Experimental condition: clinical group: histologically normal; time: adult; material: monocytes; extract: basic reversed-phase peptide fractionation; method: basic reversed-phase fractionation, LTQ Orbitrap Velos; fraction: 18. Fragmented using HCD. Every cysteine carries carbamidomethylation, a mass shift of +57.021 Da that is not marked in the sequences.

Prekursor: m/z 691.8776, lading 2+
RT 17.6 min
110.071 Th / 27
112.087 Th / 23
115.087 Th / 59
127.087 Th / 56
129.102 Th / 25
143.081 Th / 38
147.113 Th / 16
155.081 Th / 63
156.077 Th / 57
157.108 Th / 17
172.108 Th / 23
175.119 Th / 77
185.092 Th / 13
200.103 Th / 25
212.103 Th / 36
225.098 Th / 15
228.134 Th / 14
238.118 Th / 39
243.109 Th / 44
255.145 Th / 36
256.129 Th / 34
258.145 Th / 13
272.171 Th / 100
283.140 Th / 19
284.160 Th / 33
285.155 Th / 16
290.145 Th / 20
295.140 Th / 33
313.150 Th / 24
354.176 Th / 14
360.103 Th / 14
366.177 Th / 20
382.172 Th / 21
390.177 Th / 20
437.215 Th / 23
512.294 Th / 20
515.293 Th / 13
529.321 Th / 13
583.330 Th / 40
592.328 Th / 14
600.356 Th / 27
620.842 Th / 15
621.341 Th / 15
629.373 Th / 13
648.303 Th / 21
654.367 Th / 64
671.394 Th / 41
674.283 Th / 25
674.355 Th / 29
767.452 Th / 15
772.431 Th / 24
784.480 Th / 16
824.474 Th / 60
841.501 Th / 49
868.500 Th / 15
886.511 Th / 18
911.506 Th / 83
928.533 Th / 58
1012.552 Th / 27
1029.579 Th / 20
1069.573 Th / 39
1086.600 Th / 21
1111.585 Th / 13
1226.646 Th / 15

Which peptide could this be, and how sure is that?
AAGPGTSGLAATRPR (near certain)

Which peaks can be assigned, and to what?
112.087 (imm(R-NH3)) | 115.087 (a2) | 127.087 (internal-GP-CO) | 143.081 (b2) | 155.081 (internal-GP) | 157.108 (y1-H2O) | 172.108 (a3) | 175.119 (y1) | 200.103 (b3) | 212.103 (internal-GPG) | 238.118 (internal-PGT-H2O) | 255.145 (y2-NH3) | 256.129 (internal-PGT) | 258.145 (internal-SGL) | 272.171 (y2) | 283.140 (internal-AGPG) | 313.150 (internal-GPGT) | 354.176 (b5) | 437.215 (b6-H2O) | 512.294 (y4-NH3) | 515.293 (y10++) | 529.321 (y4) | 583.330 (y5-NH3) | 592.328 (y12++) | 600.356 (y5) | 620.842 (y13++) | 621.341 (y13++ isotope) | 654.367 (y6-NH3) | 671.394 (y6) | 767.452 (y7-NH3) | 784.480 (y7) | 824.474 (y8-NH3) | 841.501 (y8) | 911.506 (y9-NH3) | 928.533 (y9) | 1012.552 (y10-NH3) | 1029.579 (y10) | 1069.573 (y11-NH3) | 1086.600 (y11) | 1111.585 (b13)

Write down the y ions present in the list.
y1, y2, y4, y5, y6, y7, y8, y9, y10, y11, y12 and y13.

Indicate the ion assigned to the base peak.
The ion observed at m/z 272.171 is y2. It represents the last 2 residues (PR), charge 1+.

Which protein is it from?
Tumor necrosis factor alpha-induced protein 2 (TNFAIP2, Q03169), residues 170 to 184.

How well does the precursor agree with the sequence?
Theoretical m/z = 691.8786, thus error = -1.4 ppm.